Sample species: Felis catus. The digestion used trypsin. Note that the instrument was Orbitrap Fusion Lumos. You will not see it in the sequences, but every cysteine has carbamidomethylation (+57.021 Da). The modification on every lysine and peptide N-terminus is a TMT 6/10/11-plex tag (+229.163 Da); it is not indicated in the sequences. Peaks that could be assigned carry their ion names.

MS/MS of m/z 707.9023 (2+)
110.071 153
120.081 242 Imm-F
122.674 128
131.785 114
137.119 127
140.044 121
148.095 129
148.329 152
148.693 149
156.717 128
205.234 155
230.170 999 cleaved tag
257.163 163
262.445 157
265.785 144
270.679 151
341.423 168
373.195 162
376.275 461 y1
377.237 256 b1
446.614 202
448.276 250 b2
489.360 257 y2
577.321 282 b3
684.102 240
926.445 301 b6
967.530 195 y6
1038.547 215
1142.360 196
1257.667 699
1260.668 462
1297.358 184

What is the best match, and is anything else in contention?
  FAEYGEIK (confident, 99%)

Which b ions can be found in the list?
b1, b2, b3 and b6.